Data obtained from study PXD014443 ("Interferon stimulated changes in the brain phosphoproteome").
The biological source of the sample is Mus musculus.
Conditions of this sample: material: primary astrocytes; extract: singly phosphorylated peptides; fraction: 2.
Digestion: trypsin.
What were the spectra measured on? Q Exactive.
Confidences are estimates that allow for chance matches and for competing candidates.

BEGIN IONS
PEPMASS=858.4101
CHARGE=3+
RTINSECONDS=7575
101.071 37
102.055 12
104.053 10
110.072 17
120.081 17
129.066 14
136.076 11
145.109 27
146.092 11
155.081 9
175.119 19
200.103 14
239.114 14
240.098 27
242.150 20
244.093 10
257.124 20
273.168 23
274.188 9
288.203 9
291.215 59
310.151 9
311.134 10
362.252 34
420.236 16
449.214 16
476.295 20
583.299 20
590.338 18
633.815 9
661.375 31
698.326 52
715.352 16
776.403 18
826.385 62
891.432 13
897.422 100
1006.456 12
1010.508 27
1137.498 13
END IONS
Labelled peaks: y1 +K[+144.1021] (291.215) | y2 +A (362.252) | y3 +N (476.295) | y4 +N (590.338) | y5 +A (661.375) | y6 +D (776.403) | y7 +D (891.432) | y8 +D (1006.456) | y9 +M (1137.498) | b1 +[+144.1021]-Q (273.168) | b2 +F (420.236) | b3 +Y (583.299) | b4 +D (698.326) | b5 +Q (826.385) | b6 +A (897.422) | b7 +L (1010.508) | y1-NH3 (274.188) | int(QA) (200.103) | int(LQ) (242.150) | int(DQ) (244.093) | int(QQ) (257.124) | imm(Q) (101.071) | imm(M) (104.053) | imm(F) (120.081) | imm(Y) (136.076) | cleaved tag (145.109)
Peptide matches:
1. [+144.1021]-QFYDQALQQAVMDDDANNAK[+144.1021], very strong
Modified residues: an iTRAQ 4-plex tag on the N-terminus and an iTRAQ 4-plex tag on K20
Elemental formula: C104[13C]6H169N29[15N]2O38S
Monoisotopic mass: 2572.2108 Da
Mass error: -0.9 ppm
Share of listed intensity explained: 78%
Protein's organism: Mus musculus
Observed mass: 2572.208 Da
Order not fixed by the main ion series: Q8-V11